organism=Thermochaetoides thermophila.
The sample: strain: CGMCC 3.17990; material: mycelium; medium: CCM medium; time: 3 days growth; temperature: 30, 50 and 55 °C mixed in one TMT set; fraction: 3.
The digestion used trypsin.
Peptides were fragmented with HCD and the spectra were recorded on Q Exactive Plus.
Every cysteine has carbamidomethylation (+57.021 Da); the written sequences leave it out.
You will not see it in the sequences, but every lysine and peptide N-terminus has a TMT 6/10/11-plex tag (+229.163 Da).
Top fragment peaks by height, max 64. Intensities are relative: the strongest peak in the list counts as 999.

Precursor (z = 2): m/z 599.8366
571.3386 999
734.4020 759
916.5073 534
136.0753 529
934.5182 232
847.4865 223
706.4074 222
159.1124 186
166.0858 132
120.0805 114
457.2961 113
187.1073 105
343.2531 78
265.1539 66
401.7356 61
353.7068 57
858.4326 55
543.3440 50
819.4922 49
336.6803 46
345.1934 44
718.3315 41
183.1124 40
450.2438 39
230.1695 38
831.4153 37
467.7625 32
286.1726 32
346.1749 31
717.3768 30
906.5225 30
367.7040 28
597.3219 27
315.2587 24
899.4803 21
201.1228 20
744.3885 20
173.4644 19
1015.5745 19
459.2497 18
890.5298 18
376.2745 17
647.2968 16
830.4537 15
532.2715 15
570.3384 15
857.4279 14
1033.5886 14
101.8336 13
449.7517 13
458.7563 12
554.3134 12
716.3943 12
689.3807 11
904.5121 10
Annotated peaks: y1 at 166.09; y2 at 265.15; b1 at 343.25; b2 at 457.30; b3 at 571.34; b4 at 734.40; b5 at 847.49; b6 at 934.52; b7 at 1033.59; b3-17 at 554.31; b4-18 at 716.39; b4-17 at 717.38; b5-17 at 830.45; b6-18 at 916.51; b7-18 at 1015.57; a1 at 315.26; a3 at 543.34; a4 at 706.41; a5 at 819.49; a6 at 906.52; int(SV-28) at 159.11; int(IS-18) at 183.11; int(SV) at 187.11; int(IS) at 201.12; F immonium at 120.08; Y immonium at 136.08; intact tag at 230.17
Proposed peptide: INNYISVF
Match probability: 0.99
Next best: nothing close
Mods: only the fixed ones
Formula: C54[13C]4H88N11[15N]O15
Theoretical neutral mass: 1197.6597 Da
Precursor mass error: -0.8 ppm
Intensity explained: 86%
Bonds covered: 7 of 7
Protein: V-type proton ATPase subunit (CTHT_0006530, G0RYF7)
Residues: 358-365
Organism: Chaetomium thermophilum
Precursor neutral mass: 1197.659 Da